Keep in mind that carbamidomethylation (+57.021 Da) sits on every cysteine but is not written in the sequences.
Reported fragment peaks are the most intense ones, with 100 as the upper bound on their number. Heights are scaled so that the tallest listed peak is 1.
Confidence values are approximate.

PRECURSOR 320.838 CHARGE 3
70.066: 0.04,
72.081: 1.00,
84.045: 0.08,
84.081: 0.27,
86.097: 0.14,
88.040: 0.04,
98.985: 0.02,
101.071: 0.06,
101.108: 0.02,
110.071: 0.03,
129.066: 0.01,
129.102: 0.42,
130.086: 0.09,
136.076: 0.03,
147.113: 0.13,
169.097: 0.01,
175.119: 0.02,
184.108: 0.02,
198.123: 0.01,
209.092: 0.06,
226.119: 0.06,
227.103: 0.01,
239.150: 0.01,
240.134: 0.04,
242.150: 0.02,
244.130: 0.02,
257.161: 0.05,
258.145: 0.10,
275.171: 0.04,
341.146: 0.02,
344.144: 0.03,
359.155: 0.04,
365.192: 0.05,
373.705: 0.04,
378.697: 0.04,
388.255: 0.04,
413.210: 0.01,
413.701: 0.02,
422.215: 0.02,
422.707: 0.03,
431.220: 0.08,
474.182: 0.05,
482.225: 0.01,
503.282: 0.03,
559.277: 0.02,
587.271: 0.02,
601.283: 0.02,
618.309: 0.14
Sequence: DKDDVIQK - 0.99
Calculated monoisotopic mass: 959.4924 Da
Protein: CAP-GLY domain containing linker protein 1 (Clip1, F7CB97)
Observed mass: 959.492 Da
Order not fixed by the main ion series: D1-K2
Annotation: Imm-V 72.081; y1-H2O 129.102; Imm-K-NH3 84.081; Imm-L/I 86.097; y1 147.113; y2-NH3 258.145; y1-NH3 130.086; Imm-Q-NH3 84.045; Imm-Q 101.071; b2-H2O 226.119; b4 474.182; y2-H2O 257.161; y3 388.255; y2 275.171; b3 359.155; a1 88.040; b2 244.130; b3-H2O 341.146; internal IQ 242.150; Imm-K 101.108; b2-NH3 227.103

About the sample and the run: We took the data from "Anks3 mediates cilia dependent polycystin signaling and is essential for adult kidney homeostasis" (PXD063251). Sample source (organism): Mus musculus. Experimental condition: strain: Pkd1 flox/flox; Pax8rtTA; TetOCre; material: primary kidney cell culture; extract: anti-Anks3 immunoprecipitate, 75 kDa gel band. Proteolysis: trypsin. The instrument was Q Exactive Plus.